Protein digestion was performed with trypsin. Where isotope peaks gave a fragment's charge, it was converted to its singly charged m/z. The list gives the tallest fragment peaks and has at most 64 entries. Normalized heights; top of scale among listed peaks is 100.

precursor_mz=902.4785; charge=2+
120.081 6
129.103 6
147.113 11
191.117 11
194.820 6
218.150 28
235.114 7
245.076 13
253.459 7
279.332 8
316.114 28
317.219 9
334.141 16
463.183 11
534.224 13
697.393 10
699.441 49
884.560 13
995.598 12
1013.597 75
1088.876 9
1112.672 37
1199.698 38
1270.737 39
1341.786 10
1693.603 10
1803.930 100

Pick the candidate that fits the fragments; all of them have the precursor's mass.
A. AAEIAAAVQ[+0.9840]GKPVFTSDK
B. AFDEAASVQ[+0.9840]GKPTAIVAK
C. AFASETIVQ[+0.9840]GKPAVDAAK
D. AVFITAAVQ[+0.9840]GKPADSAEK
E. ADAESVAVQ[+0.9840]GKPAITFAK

B = AFDEAASVQ[+0.9840]GKPTAIVAK. Count the b and y ions that match: 2 for A, 13 for B, 2 for C, 1 for D and 2 for E.

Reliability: secure
Interpreted peaks:
120.081,immonium F
129.103,y1-H2O
147.113,y1
191.117,a2
218.150,y2
245.076,int(DE)
316.114,int(DEA)
317.219,y3
334.141,b3
463.183,b4
534.224,b5
699.441,y7
884.560,y9
995.598,y10-H2O
1013.597,y10
1112.672,y11
1199.698,y12
1270.737,y13
1341.786,y14